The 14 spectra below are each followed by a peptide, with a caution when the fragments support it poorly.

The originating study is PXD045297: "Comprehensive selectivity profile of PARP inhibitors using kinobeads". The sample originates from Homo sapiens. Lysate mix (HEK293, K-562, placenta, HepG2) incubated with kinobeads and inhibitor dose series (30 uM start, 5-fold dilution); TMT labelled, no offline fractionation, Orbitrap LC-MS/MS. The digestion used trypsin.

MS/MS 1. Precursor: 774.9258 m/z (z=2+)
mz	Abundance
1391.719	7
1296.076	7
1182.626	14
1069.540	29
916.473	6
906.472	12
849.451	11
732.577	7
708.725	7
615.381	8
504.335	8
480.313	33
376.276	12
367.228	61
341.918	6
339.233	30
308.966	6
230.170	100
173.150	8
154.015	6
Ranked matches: {"[TMT6plex]-HLYGSEEQK[TMT6plex]": 0.99}
Calculated mass: 1547.8350 Da
Precursor mass error: +1.4 ppm
Explained intensity: 86%
Cleavages seen: 7 of 8
Cleavage: one end was not made by the enzyme
Matched peaks: 230.170 = cleaved tag; 367.228 = b1; 480.313 = b2; 339.233 = a1; 1069.540 = y7; 1182.626 = y8; 376.276 = y1; 906.472 = y6; 849.451 = y5; 504.335 = y2; 615.381 = a3; 916.473 = b6

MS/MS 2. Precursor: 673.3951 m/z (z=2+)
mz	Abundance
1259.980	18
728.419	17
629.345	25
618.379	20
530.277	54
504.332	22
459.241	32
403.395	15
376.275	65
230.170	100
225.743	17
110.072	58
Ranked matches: {"[TMT6plex]-NDAVNVQK[TMT6plex]": 0.95}
Calculated mass: 1344.7767 Da
Precursor mass error: -0.8 ppm
Explained intensity: 67%
Cleavages seen: 5 of 7
Cleavage: one end was not made by the enzyme
Matched peaks: 230.170 = cleaved tag; 376.275 = y1; 530.277 = b3; 459.241 = b2; 629.345 = b4; 504.332 = y2

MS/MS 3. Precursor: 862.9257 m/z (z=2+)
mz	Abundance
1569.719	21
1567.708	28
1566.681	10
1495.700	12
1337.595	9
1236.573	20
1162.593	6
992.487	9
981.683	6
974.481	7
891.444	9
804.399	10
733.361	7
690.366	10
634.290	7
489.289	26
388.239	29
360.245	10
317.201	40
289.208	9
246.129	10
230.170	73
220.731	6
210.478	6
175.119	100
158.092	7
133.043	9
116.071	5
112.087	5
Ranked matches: {"[TMT6plex]-SATSNNSTVAC[Carbamidomethyl]IDR": 0.99}
Calculated mass: 1723.8362 Da
Precursor mass error: +0.4 ppm
Explained intensity: 79%
Cleavages seen: 10 of 13
Cleavage: one end was not made by the enzyme
Matched peaks: 175.119 = y1; 230.170 = cleaved tag; 317.201 = b1; 388.239 = b2; 489.289 = b3; 1236.573 = y11; 360.245 = a2; 804.399 = b6; 690.366 = b5; 1337.595 = y12; 992.487 = b8; 289.208 = a1; 891.444 = b7; 133.043 = imm(C(cam)); 974.481 = b8-H2O; 158.092 = y1-NH3; 634.290 = y5; 733.361 = y6; 1162.593 = b10; 112.087 = imm(R-NH3)

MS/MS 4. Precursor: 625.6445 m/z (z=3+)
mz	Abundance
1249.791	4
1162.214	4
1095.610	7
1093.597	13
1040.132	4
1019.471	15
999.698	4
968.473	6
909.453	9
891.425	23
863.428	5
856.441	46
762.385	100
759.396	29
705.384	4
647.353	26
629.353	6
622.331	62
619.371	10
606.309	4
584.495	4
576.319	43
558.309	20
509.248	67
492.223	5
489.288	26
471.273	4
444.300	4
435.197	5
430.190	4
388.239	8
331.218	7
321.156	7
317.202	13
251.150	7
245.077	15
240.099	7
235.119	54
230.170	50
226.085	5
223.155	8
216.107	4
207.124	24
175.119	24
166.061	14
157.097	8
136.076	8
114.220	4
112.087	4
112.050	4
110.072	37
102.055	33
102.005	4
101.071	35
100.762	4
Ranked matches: {"[TMT6plex]-SATSADEQPHIGNYR": 0.99}
Calculated mass: 1873.9121 Da
Precursor mass error: -0.3 ppm
Explained intensity: 83%
Cleavages seen: 12 of 14
Cleavage: one end was not made by the enzyme
Matched peaks: 762.385 = b6; 509.248 = y4; 622.331 = y5; 235.119 = internal PH; 230.170 = cleaved tag; 856.441 = y7; 576.319 = b4; 110.072 = imm(H); 101.071 = imm(Q); 102.055 = imm(E); 759.396 = y6; 489.288 = b3; 647.353 = b5; 175.119 = y1; 207.124 = internal PH-CO; 891.425 = b7; 558.309 = b4-H2O; 245.077 = internal DE; 317.202 = b1; 136.076 = imm(Y); 223.155 = internal HI-CO; 388.239 = b2; 251.150 = internal HI; 321.156 = y2-NH3; 435.197 = y3-NH3; 863.428 = a7; 492.223 = y4-NH3; 112.087 = imm(R-NH3); 471.273 = b3-H2O

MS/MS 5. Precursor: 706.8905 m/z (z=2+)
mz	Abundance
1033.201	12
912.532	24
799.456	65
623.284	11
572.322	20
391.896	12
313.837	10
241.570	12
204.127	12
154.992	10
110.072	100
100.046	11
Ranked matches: {"[TMT6plex]-NVELNIHLTM": 0.55}
Matched peaks: 110.072 = imm(H); 799.456 = b5; 912.532 = b6; 572.322 = b3

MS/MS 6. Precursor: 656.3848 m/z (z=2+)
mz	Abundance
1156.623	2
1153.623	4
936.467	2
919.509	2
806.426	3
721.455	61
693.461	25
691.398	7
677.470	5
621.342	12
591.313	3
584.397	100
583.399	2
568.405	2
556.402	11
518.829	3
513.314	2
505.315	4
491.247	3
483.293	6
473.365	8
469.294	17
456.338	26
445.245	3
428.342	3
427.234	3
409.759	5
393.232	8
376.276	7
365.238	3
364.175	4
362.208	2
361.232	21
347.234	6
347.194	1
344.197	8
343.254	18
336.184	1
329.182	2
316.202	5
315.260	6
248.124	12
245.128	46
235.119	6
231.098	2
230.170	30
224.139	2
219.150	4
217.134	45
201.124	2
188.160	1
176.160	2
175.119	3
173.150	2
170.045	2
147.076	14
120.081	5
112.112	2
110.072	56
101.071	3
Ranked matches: {"[TMT6plex]-LLQHPFVTQ": 0.99}
Calculated mass: 1310.7550 Da
Precursor mass error: +0.1 ppm
Explained intensity: 79%
Cleavages seen: 8 of 8
Cleavage: one end was not made by the enzyme
Matched peaks: 584.397 = b3; 721.455 = b4; 110.072 = imm(H); 245.128 = internal PF; 217.134 = internal PF-CO; 230.170 = cleaved tag; 456.338 = b2; 693.461 = a4; 361.232 = b4^2; 343.254 = b1; 147.076 = y1; 248.124 = y2; 556.402 = a3; 344.197 = internal PFV; 315.260 = a1; 235.119 = internal HP; 483.293 = b6^2; 409.759 = b5^2; 120.081 = imm(F); 101.071 = imm(Q); 591.313 = y5; 445.245 = internal PFVT; 428.342 = a2; 201.124 = internal VT; 231.098 = y2-NH3; 329.182 = y3-H2O; 347.194 = y3

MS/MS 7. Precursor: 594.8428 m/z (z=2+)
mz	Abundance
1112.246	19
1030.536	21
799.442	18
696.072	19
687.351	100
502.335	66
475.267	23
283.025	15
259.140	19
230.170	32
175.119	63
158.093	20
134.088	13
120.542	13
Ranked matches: {"[TMT6plex]-SGTPDILTR": 0.70}
Matched peaks: 687.351 = b5; 502.335 = y4; 175.119 = y1; 230.170 = cleaved tag; 475.267 = b3; 158.093 = y1-NH3; 259.140 = y2-NH3

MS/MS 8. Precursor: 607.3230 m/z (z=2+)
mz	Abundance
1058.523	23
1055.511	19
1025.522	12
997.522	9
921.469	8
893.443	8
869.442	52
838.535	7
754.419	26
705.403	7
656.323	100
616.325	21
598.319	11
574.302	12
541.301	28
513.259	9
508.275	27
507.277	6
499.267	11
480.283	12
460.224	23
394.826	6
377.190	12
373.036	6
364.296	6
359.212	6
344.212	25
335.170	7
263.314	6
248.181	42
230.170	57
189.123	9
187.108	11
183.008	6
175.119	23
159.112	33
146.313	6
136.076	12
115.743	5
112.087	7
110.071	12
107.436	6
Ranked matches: {"[TMT6plex]-DDRGPPASVA": 0.98}
Calculated mass: 1212.6302 Da
Precursor mass error: +1.1 ppm
Explained intensity: 58%
Cleavages seen: 5 of 9
Cleavage: one end was not made by the enzyme
Matched peaks: 656.323 = b4-NH3; 230.170 = cleaved tag; 869.442 = y9; 159.112 = internal SV-CO; 541.301 = y6; 754.419 = y8; 460.224 = b2; 616.325 = b3; 377.190 = b5-NH3^2; 1025.522 = b8; 598.319 = y7; 187.108 = internal SV; 189.123 = y2; 997.522 = a8; 513.259 = b8^2; 921.469 = b7-NH3; 112.087 = imm(R-NH3)

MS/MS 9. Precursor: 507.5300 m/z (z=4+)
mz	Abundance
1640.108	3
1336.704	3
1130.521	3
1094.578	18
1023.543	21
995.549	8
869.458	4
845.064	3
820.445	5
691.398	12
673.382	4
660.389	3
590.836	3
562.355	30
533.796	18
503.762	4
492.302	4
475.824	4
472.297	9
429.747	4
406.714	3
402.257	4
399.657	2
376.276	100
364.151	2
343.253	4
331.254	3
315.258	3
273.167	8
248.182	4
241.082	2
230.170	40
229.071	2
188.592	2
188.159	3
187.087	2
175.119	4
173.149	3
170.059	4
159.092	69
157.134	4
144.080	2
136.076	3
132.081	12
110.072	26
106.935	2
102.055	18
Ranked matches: {"[TMT6plex]-LEEREHAIEEWK[TMT6plex]": 0.99}
Calculated mass: 2026.0889 Da
Precursor mass error: +1.0 ppm
Explained intensity: 78%
Cleavages seen: 8 of 11
Cleavage: one end was not made by the enzyme
Matched peaks: 376.276 = y1; 159.092 = imm(W); 230.170 = cleaved tag; 562.355 = y2; 110.072 = imm(H); 1023.543 = b6; 102.055 = imm(E); 1094.578 = b7; 691.398 = y3; 472.297 = b2; 995.549 = a6; 273.167 = y2-NH3^2; 820.445 = y4; 503.762 = b6-NH3^2; 673.382 = y3-H2O; 343.253 = b1; 869.458 = b5-NH3; 1336.704 = b9; 315.258 = a1

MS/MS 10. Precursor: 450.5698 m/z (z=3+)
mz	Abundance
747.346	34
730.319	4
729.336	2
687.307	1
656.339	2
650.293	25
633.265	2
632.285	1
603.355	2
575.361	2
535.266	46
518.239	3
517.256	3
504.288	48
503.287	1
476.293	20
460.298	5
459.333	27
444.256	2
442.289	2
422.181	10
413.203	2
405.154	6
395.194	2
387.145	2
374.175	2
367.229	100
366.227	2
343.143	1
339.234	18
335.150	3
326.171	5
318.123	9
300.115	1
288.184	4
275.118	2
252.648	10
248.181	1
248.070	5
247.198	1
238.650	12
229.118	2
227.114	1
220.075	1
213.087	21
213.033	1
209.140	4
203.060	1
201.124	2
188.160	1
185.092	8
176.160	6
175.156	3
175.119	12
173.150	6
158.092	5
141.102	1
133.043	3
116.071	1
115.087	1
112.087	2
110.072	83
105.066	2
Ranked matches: {"[TMT6plex]-HHVPDLSC[Carbamidomethyl]R": 0.99}
Calculated mass: 1348.6873 Da
Precursor mass error: +0.2 ppm
Explained intensity: 84%
Cleavages seen: 8 of 8
Cleavage: one end was not made by the enzyme
Matched peaks: 367.229 = b1; 110.072 = imm(H); 504.288 = b2; 535.266 = y4; 747.346 = y6; 650.293 = y5; 213.087 = internal PD; 476.293 = a2; 339.234 = a1; 175.119 = y1; 422.181 = y3; 252.648 = b2^2; 318.123 = y2-NH3; 185.092 = internal PD-CO; 405.154 = y3-NH3; 248.070 = internal SC[Carbamidomethyl]; 326.171 = internal PDL; 158.092 = y1-NH3; 730.319 = y6-NH3; 335.150 = y2; 133.043 = imm(C(cam)); 517.256 = y4-H2O; 518.239 = y4-NH3; 603.355 = b3; 201.124 = internal LS; 112.087 = imm(R-NH3); 374.175 = y6^2; 575.361 = a3; 633.265 = y5-NH3; 413.203 = internal PDLS; 729.336 = y6-H2O; 229.118 = internal DL; 632.285 = y5-H2O; 220.075 = internal SC[Carbamidomethyl]-CO

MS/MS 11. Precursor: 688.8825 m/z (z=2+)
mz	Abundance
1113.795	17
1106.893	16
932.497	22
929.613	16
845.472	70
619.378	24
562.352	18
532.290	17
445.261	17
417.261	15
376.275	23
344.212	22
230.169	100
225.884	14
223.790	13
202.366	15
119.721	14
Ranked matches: {"[TMT6plex]-NTSPEGWK[TMT6plex]": 0.99}
Calculated mass: 1375.7502 Da
Precursor mass error: +0.2 ppm
Explained intensity: 76%
Cleavages seen: 6 of 7
Cleavage: one end was not made by the enzyme
Matched peaks: 230.169 = cleaved tag; 845.472 = y5; 619.378 = y3; 376.275 = y1; 932.497 = y6; 344.212 = b1; 562.352 = y2; 532.290 = b3; 445.261 = b2; 417.261 = a2

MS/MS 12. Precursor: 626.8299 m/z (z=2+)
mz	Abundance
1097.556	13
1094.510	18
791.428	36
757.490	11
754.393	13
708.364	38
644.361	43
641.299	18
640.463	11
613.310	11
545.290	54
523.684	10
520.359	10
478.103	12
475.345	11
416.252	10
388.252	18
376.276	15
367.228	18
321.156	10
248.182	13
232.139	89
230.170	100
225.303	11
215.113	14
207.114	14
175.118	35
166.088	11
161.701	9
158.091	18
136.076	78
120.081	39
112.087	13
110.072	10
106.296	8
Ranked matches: {"[TMT6plex]-WEVFTEGR": 0.99}
Calculated mass: 1251.6451 Da
Precursor mass error: +0.1 ppm
Explained intensity: 60%
Cleavages seen: 6 of 7
Cleavage: one end was not made by the enzyme
Matched peaks: 230.170 = cleaved tag; 232.139 = y2; 545.290 = b2; 644.361 = b3; 120.081 = imm(F); 708.364 = y6; 791.428 = b4; 175.118 = y1; 388.252 = a1; 158.091 = y1-NH3; 215.113 = y2-NH3; 112.087 = imm(R-NH3); 416.252 = b1

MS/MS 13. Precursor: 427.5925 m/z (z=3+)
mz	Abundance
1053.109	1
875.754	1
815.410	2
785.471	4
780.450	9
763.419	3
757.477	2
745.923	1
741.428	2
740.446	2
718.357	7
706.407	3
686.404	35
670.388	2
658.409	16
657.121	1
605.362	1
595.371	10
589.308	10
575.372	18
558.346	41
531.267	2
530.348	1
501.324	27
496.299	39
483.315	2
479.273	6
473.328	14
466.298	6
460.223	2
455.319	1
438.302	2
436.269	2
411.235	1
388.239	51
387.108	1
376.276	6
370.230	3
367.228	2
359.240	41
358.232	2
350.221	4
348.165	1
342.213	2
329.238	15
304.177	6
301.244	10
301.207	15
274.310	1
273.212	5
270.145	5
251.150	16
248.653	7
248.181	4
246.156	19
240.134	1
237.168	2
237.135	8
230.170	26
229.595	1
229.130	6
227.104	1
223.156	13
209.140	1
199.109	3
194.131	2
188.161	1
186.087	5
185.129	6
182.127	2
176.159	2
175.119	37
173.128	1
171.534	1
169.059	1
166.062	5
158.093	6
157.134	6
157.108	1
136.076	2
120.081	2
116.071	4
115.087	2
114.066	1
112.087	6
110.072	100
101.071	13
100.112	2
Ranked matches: {"[TMT6plex]-ASIGQVHLAR": 0.99}
Calculated mass: 1279.7564 Da
Precursor mass error: -0.5 ppm
Explained intensity: 79%
Cleavages seen: 9 of 9
Cleavage: one end was not made by the enzyme
Matched peaks: 110.072 = imm(H); 388.239 = b2; 558.346 = b4; 359.240 = y3; 496.299 = y4; 175.119 = y1; 686.404 = b5; 501.324 = b3; 230.170 = cleaved tag; 246.156 = y2; 251.150 = internal HL; 658.409 = a5; 301.207 = b1; 473.328 = a3; 101.071 = imm(Q); 223.156 = internal HL-CO; 595.371 = y5; 780.450 = y7; 237.135 = internal VH; 248.653 = y4^2; 229.130 = y2-NH3; 158.093 = y1-NH3; 185.129 = internal LA; 112.087 = imm(R-NH3); 479.273 = y4-NH3; 157.134 = internal LA-CO; 186.087 = internal GQ; 273.212 = a1; 785.471 = b6; 350.221 = internal VHL; 763.419 = y7-NH3; 370.230 = b2-H2O; 342.213 = y3-NH3; 483.315 = b3-H2O; 757.477 = a6; 157.108 = y1-H2O; 530.348 = a4; 209.140 = internal VH-CO

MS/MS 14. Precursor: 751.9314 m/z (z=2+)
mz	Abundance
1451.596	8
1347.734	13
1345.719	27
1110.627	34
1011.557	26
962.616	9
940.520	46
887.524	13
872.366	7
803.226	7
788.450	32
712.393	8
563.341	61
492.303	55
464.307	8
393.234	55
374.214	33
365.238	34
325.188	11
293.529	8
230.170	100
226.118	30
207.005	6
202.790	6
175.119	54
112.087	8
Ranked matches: {"[TMT6plex]-YVAPQVLEAQR": 0.99}
Calculated mass: 1501.8456 Da
Precursor mass error: +1.8 ppm
Explained intensity: 86%
Cleavages seen: 7 of 10
Cleavage: one end was not made by the enzyme
Matched peaks: 230.170 = cleaved tag; 563.341 = b3; 492.303 = b2; 393.234 = b1; 175.119 = y1; 940.520 = y8; 365.238 = a1; 1110.627 = y10; 374.214 = y3; 788.450 = b5; 226.118 = internal PQ; 1011.557 = y9; 887.524 = b6; 325.188 = internal PQV; 112.087 = imm(R-NH3); 464.307 = a2